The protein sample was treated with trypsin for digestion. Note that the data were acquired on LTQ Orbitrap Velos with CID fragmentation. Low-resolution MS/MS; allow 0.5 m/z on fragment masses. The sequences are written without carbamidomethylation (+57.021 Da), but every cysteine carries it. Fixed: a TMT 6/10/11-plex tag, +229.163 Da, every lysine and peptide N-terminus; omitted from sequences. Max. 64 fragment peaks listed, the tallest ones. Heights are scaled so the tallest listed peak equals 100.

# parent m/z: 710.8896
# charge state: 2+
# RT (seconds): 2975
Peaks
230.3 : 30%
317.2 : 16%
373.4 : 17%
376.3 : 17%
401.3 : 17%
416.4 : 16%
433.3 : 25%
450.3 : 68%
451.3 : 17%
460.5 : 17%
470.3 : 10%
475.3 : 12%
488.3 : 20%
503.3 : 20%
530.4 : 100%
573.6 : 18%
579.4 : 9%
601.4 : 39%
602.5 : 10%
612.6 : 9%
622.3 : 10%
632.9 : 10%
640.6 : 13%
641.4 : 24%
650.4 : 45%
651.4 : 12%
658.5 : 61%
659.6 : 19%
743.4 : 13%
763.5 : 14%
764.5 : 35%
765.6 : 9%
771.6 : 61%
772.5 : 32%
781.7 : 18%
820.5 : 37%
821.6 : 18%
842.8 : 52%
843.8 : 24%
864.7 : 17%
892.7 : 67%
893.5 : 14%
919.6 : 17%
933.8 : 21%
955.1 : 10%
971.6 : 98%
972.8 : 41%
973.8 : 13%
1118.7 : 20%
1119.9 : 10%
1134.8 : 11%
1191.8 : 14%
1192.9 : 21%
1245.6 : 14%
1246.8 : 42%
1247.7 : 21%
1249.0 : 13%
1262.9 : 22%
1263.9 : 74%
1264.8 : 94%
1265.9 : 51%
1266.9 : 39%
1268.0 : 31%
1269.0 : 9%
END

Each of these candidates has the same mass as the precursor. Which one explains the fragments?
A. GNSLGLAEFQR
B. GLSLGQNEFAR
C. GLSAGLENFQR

Choice A, GNSLGLAEFQR.

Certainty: 0.99
Labelled peaks: 373.4 a2 or y6-H2O^2+; 401.3 b2; 433.3 y3-NH3; 450.3 y3; 451.3 y3 isotope; 470.3 b3-H2O; 488.3 b3; 579.4 y4; 601.4 b4; 602.5 b4 isotope; 641.4 b5-NH3; 650.4 y5; 651.4 y5 isotope; 658.5 b5; 659.6 b5 isotope; 763.5 y6; 771.6 b6; 772.5 b6 isotope; 820.5 y7; 821.6 y7 isotope; 971.6 b8; 972.8 b8 isotope; 1118.7 b9; 1134.8 y10; 1246.8 b10; 1247.7 b10 isotope